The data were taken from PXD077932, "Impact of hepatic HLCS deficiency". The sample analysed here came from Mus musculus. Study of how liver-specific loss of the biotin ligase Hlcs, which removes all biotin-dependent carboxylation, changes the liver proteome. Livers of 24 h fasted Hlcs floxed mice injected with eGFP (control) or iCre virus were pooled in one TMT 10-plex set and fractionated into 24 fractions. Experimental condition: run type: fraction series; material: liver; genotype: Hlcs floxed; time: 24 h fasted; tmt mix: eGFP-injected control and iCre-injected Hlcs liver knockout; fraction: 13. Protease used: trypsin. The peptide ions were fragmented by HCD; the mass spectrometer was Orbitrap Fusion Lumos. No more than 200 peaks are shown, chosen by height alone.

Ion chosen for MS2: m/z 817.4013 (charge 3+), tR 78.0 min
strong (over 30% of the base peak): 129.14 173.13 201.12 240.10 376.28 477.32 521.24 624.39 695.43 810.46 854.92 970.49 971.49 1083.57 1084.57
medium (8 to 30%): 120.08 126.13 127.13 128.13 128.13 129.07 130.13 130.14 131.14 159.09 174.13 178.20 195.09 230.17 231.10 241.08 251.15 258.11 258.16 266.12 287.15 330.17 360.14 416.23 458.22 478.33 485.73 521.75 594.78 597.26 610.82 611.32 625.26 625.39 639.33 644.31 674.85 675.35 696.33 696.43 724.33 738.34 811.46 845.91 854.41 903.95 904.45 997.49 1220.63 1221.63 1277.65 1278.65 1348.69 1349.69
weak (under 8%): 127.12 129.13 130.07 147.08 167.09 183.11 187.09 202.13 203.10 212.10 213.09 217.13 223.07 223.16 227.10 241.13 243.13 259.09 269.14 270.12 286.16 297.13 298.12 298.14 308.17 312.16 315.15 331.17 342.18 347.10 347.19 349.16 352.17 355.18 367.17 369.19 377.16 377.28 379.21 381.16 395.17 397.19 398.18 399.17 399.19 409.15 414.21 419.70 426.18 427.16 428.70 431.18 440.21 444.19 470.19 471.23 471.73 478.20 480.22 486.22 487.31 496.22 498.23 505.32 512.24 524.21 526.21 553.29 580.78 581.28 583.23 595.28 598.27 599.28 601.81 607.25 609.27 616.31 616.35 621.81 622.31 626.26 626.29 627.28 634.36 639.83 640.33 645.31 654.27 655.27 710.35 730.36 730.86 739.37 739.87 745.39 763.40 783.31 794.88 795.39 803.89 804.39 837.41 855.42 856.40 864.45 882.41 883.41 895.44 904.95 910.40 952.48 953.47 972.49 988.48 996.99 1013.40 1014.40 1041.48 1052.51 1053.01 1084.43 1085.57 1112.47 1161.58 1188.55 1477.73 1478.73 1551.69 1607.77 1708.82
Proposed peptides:
  SLEQWVTEEAGHLC[Carbamidomethyl]DAFTK[TMT6plex] (confidence 0.99)
PTMs: carbamidomethylation on C14 and a TMT 6/10/11-plex tag on K19; Elemental formula: C105[13C]4H165N26[15N]O35S; Monoisotopic mass: 2449.1787 Da; Precursor error: +1.4 ppm; Matched intensity: 72%; Bond coverage: 17 of 18; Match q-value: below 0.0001
Interpreted peaks: 376.28 y1 +K[TMT6plex]; 477.32 y2 +T; 624.39 y3 +F; 695.43 y4 +A; 810.46 y5 +D; 970.49 y6 +C[Carbamidomethyl]; 1083.57 y7 +L; 1220.63 y8 +H; 610.82 y8 2+; 1277.65 y9 +G; 639.33 y9 2+; 1348.69 y10 +A; 674.85 y10 2+; 1477.73 y11 +E; 739.37 y11 2+; 803.89 y12 2+ +E; 854.41 y13 2+ +T; 903.95 y14 2+ +V; 996.99 y15 2+ +W; 201.12 b2 +SL; 330.17 b3 +E; 458.22 b4 +Q; 644.31 b5 +W; 952.48 y6-H2O; 953.47 y6-NH3; 601.81 y8-H2O 2+; 730.36 y11-H2O 2+; 794.88 y12-H2O 2+; 988.48 y15-NH3 2+; 1052.51 y16-NH3 2+; 183.11 b2-H2O; 312.16 b3-H2O; 440.21 b4-H2O; 626.29 b5-H2O; 627.28 b5-NH3; 173.13 a2; 616.31 a5; 129.07 internal AG; 167.09 internal GH-CO; 195.09 internal GH; 203.10 internal TE-CO; 213.09 internal TE-H2O; 223.16 internal HL-CO; 231.10 internal TE; 240.10 internal EQ-H2O; 241.08 internal EE-H2O; 243.13 internal LE; 251.15 internal HL; 258.11 internal EQ; 258.16 internal WV-CO; 259.09 internal EE; 266.12 internal AGH; 286.16 internal WV; 287.15 internal QW-CO; 308.17 internal GHL; 315.15 internal QW; 347.10 internal C[Carbamidomethyl]DA; 360.14 internal TEE; 379.21 internal AGHL; 395.17 internal EAGH; 414.21 internal QWV; 426.18 internal EQW-H2O; 431.18 internal TEEA; 444.19 internal EQW; 526.21 internal HLC[Carbamidomethyl]D; 120.08 Imm-F; 159.09 Imm-W; 230.17 whole tag; 126.13 reporter ion; 127.12 reporter ion; 127.13 reporter ion; 128.13 reporter ion; 128.13 reporter ion; 129.13 reporter ion; 129.14 reporter ion; 130.13 reporter ion; 130.14 reporter ion; 131.14 reporter ion; 174.13 a2 M+1; 202.13 b2 M+1; 331.17 b3 M+1; 377.28 y1 M+1; 478.33 y2 M+1; 611.32 y8 2+ M+1; 625.39 y3 M+1; 639.83 y9 2+ M+1; 640.33 y9 2+ M+2; 645.31 b5 M+1; 675.35 y10 2+ M+1; 696.43 y4 M+1; 730.86 y11-H2O 2+ M+1; 795.39 y12-H2O 2+ M+1; 804.39 y12 2+ M+1; 811.46 y5 M+1; 971.49 y6 M+1; 972.49 y6 M+2; 1053.01 y16-NH3 2+ M+1; 1084.57 y7 M+1; 1085.57 y7 M+2; 1221.63 y8 M+1; 1278.65 y9 M+1; 1349.69 y10 M+1; 1478.73 y11 M+1